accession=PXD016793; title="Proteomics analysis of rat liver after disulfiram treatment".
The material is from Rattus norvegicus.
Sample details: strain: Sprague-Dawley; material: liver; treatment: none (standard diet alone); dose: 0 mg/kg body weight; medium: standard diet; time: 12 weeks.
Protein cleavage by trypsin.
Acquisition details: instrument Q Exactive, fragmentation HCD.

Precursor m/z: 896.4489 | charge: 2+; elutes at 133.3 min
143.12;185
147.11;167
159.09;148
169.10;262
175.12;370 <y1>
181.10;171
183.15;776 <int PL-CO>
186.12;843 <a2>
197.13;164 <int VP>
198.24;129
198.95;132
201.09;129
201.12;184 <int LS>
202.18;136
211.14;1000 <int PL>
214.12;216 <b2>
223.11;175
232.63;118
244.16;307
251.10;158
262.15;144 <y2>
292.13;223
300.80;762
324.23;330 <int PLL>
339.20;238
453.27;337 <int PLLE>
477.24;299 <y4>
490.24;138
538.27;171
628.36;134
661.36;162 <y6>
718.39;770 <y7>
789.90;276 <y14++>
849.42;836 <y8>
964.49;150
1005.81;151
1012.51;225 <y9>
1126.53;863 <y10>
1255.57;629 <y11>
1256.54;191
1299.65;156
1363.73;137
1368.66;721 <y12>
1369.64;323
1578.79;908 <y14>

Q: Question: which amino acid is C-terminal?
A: R (arginine).

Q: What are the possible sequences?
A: NVPLLENYMGALSQSR
Est. probability: 90%

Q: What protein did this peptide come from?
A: Hydroxylysine kinase (Hykk, A6J4N2), residues 183 to 198.

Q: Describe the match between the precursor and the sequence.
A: We calculate m/z 896.4565, so the error is -8.5 ppm.

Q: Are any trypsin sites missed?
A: Count: 0.